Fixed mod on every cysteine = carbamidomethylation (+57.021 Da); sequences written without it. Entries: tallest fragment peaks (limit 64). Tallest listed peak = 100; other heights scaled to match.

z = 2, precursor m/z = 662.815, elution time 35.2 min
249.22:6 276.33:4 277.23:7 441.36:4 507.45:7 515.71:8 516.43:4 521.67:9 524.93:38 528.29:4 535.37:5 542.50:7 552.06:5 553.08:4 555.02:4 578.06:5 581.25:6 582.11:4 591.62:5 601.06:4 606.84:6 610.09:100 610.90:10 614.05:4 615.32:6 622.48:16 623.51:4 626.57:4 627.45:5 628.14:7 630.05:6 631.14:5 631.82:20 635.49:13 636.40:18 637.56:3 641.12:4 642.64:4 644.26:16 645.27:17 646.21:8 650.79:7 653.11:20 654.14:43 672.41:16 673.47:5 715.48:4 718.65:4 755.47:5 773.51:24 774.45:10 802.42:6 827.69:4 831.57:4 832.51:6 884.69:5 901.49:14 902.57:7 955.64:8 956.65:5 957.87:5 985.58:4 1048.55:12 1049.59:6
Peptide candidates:
- YLFQTGSSHER, probability 99%
PTMs: none
Formula: C58H85N17O19
Calculated mass: 1323.6208 Da
Matched intensity: 39%
Cleavages seen: 7 of 10
Protein: Nesprin-1 (Syne1, Q6ZWR6)
Taxon: Mus musculus
Neutral mass: 1323.615 Da
Residues whose order the peaks leave open: Y1-L2, H9-R11
Labelled peaks:
* 249.22 = a2
* 277.23 = b2
* 441.36 = y3
* 524.93 = y9^2+
* 528.29 = y4
* 535.37 = b4-17
* 615.32 = y5
* 635.49 = b5-18
* 636.40 = b5-17
* 637.56 = b5-17 isotope
* 654.14 = precursor-18^2+
* 672.41 = y6
* 673.47 = y6 isotope
* 755.47 = y7-18
* 773.51 = y7
* 774.45 = y7 isotope
* 901.49 = y8
* 902.57 = y8 isotope
* 1048.55 = y9
* 1049.59 = y9 isotope

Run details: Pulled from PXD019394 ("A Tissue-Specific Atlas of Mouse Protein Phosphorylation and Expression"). Sample species: Mus musculus. Experimental condition: run type: fraction series; material: brain; extract: whole proteome, in-gel tryptic digest; fraction: 1. Digest: trypsin. Fragment spectra were generated by CID and measured on LTQ Orbitrap. Fragment m/z values are accurate only to about 0.5.